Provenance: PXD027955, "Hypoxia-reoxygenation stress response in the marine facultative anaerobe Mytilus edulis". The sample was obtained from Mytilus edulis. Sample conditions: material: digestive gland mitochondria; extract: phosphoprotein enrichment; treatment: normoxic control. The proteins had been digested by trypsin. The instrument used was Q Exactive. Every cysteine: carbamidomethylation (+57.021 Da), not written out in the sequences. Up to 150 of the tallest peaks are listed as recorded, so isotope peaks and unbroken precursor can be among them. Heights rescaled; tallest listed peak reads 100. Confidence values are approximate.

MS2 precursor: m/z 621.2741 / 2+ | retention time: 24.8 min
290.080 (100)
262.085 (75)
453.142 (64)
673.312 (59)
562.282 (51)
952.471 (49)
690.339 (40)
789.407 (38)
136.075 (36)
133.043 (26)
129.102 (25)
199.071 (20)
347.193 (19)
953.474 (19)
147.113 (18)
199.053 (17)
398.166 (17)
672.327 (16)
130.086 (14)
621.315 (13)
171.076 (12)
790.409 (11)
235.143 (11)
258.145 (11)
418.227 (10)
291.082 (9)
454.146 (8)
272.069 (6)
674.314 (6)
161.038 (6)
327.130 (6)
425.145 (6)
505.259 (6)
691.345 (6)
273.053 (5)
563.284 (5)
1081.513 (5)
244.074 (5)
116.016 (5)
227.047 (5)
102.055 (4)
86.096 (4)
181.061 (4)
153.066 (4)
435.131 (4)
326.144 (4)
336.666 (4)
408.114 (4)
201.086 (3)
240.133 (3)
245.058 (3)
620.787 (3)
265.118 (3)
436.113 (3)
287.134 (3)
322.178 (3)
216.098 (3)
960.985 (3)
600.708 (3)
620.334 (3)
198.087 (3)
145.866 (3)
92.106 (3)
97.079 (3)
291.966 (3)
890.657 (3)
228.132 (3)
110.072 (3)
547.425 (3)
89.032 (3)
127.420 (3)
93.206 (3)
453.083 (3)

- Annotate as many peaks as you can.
  * 147.113 = y1
* 347.193 = y3
* 418.227 = y4
* 505.259 = y5
* 562.282 = y6
* 690.339 = y7
* 789.407 = y8
* 952.471 = y9
* 1081.513 = y10
* 290.080 = b2
* 453.142 = b3
* 129.102 = y1-H2O
* 130.086 = y1-NH3
* 258.145 = y2-H2O
* 672.327 = y7-H2O
* 673.312 = y7-NH3
* 336.666 = y7-H2O^2+
* 272.069 = b2-H2O
* 435.131 = b3-H2O
* 133.043 = a1
* 262.085 = a2
* 425.145 = a3
* 198.087 = internal GSA-H2O
* 201.086 = internal AE
* 216.098 = internal GSA
* 228.132 = internal VQ
* 287.134 = internal GSAA
* 102.055 = immonium E
* 136.075 = immonium Y
* 291.082 = b2 M+1
* 454.146 = b3 M+1
* 563.284 = y6 M+1
* 674.314 = y7-NH3 M+1
* 691.345 = y7 M+1
* 790.409 = y8 M+1
* 953.474 = y9 M+1

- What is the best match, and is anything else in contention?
  CEYVQGSAAEK, 0.99